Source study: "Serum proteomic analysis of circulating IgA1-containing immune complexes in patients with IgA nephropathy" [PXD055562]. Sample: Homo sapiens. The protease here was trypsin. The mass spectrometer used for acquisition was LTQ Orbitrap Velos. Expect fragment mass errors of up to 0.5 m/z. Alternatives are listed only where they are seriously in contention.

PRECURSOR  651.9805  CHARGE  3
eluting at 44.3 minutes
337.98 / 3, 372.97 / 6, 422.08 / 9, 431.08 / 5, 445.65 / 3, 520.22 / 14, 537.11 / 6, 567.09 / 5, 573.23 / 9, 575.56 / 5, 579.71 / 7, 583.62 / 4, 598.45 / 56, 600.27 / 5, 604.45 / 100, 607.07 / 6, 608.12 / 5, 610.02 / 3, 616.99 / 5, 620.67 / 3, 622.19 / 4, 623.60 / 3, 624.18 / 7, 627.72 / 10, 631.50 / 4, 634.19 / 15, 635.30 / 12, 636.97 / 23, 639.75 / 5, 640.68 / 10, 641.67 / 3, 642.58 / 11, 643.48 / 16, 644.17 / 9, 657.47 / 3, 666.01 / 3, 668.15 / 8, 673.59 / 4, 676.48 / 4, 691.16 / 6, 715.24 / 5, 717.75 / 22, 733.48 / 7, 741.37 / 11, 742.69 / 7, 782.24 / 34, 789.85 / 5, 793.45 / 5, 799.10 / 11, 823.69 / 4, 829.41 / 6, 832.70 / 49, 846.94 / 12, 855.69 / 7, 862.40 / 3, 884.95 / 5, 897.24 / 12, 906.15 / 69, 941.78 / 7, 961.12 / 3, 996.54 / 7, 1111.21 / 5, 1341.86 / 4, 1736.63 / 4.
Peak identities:
- y5, 573.23
- y6, 644.17
- y7, 715.24
- y8++, 422.08
- y14++, 717.75
- y15++, 782.24
- y16++, 832.70
- y17++, 906.15
- y17+++, 604.45
- y18++, 941.78
- b5, 520.22
- b11, 1111.21
- b14++, 691.16
- b15++, 742.69
- b16++, 799.10
- b17-H2O++, 846.94
- y17-H2O++ or a9, 897.24
Hits:
* AAFTECCQAADKAACLLPK	99%
Modifications: none
Monoisotopic mass: 1952.9158 Da
Precursor error: +2.0 ppm
Explained intensity: 52%
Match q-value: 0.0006
Taxon: Homo sapiens
Observed mass: 1952.920 Da
Order not shown by the fragments: C6-D11, L17-K19